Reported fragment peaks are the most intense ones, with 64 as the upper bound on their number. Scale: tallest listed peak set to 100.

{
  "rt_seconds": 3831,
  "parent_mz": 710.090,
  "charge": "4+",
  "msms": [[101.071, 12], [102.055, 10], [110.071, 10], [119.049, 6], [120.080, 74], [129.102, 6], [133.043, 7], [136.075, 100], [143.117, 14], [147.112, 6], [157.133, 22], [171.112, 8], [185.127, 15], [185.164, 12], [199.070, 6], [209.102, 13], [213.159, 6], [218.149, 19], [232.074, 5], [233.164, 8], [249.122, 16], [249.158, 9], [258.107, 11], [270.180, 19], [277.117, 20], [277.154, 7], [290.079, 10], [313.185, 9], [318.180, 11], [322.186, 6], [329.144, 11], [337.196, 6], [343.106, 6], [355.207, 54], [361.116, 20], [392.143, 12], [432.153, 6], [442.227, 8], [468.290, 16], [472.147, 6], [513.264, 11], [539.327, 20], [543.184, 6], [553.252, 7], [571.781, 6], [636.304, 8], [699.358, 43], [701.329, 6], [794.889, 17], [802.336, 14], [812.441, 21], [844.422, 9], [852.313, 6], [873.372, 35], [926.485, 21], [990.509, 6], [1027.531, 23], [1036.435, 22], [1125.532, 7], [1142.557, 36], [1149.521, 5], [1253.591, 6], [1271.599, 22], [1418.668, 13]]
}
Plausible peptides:
* ALQEAC(cam)EAYLVGLFEDTNLC(cam)AIHAK as its M+1 isotope (confidence 90%)
Modified residues: carbamidomethylation on C6 and carbamidomethylation on C20 | Theoretical neutral mass: 2835.3572 Da | Protein match: Histone H3.1 (H3C1, P68431) | Protein positions: 92-116 | Neutral mass: 2836.331 Da (M+1 peak) | Order taken from the database: A1-L2, C6-E7, G12-L13
Labelled peaks: 101.071 is immonium Q | 102.055 is immonium E | 110.071 is immonium H | 120.080 is immonium F | 129.102 is y1-H2O | 133.043 is immonium C(cam) | 136.075 is immonium Y | 143.117 is int GL-CO | 147.112 is y1 | 157.133 is a2 | 171.112 is int GL | 185.127 is b2 | 185.164 is int LV-CO | 209.102 is int HA | 213.159 is int LV | 218.149 is y2 | 232.074 is int AC(cam) | 249.122 is int FE-CO | 249.158 is int YL-CO | 258.107 is int QE | 270.180 is int LVG | 277.117 is int FE | 277.154 is int YL | 290.079 is int C(cam)E | 313.185 is b3 | 318.180 is int GLF | 322.186 is int AIH | 329.144 is int QEA | 337.196 is y3-H2O | 343.106 is int EAC(cam)-H2O | 355.207 is y3 | 361.116 is int EAC(cam) | 392.143 is int FED | 432.153 is int AC(cam)EA | 442.227 is b4 | 468.290 is y4 | 513.264 is b5 | 539.327 is y5 | 571.781 is y10 2+ | 636.304 is y11 2+ | 699.358 is y6 | 701.329 is y12-NH3 2+ | 794.889 is y14 2+ | 802.336 is b7 | 812.441 is y7 | 844.422 is y15 2+ | 873.372 is b8 | 926.485 is y8 | 1027.531 is y9 | 1036.435 is b9 | 1125.532 is y10-NH3 | 1142.557 is y10 | 1149.521 is b10 | 1253.591 is y11-H2O | 1271.599 is y11 | 1418.668 is y12

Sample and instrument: Sample origin: Homo sapiens. Fragmentation | HCD.